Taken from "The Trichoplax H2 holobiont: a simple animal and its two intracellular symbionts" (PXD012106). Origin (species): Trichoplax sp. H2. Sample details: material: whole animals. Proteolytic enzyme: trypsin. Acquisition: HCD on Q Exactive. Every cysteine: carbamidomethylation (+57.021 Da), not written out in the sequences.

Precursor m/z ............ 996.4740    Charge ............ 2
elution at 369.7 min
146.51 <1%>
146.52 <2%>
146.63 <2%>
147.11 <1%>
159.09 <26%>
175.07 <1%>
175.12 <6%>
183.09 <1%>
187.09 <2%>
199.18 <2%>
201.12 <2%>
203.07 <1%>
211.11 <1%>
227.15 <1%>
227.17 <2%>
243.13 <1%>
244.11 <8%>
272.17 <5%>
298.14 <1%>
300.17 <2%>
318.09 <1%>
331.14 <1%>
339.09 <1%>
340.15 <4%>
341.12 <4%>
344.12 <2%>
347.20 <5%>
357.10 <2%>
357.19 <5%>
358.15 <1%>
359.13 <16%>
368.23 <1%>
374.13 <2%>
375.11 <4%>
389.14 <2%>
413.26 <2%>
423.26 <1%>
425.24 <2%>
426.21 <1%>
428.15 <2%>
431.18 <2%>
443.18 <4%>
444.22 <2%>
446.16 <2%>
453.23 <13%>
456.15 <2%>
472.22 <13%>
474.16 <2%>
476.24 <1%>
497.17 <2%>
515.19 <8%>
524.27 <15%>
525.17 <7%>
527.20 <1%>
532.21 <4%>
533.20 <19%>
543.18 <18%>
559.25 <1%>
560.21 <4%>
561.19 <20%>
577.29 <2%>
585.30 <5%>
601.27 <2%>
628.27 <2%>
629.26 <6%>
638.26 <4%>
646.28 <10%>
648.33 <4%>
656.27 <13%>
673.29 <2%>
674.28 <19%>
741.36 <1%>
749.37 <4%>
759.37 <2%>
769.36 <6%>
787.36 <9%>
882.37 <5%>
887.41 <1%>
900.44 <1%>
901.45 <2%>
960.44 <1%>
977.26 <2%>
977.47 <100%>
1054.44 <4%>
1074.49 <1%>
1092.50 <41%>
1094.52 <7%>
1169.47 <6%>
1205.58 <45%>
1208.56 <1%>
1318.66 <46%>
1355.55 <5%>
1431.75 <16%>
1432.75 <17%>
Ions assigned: 175.12 [y1], 347.20 [y3], 476.24 [y4], 577.29 [y5], 648.33 [y6], 749.37 [y7], 977.47 [y9], 1092.50 [y10], 1205.58 [y11], 1318.66 [y12], 1431.75 [y13], 203.07 [b2], 318.09 [b3], 375.11 [b4], 561.19 [b5], 674.28 [b6], 787.36 [b7], 900.44 [b8], 960.44 [y9-NH3], 1074.49 [y10-H2O], 357.10 [b4-H2O], 543.18 [b5-H2O], 656.27 [b6-H2O], 769.36 [b7-H2O], 1094.52 [b10-H2O], 175.07 [a2], 533.20 [a5], 646.28 [a6], 759.37 [a7], 199.18 [internal-II-CO], 227.17 [internal-II], 244.11 [internal-GW], 272.17 [internal-WI-CO], 300.17 [internal-WI], 344.12 [internal-DPM], 357.19 [internal-GWI], 359.13 [internal-N(deam)GW], 472.22 [internal-N(deam)GWI], 474.16 [internal-DN(deam)GW], 159.09 [immonium W], 1432.75 [y13 M+1]
Match: SDN(deam)GWIIIDPMTATETAR
Match probability: 99%
Alternatives: -
Modifications: deamidation on N3
Elemental formula: C85H134N22O31S
Calculated monoisotopic mass: 1990.9306 Da
Cleavages seen: 14 of 17
Measured neutral mass: 1990.933 Da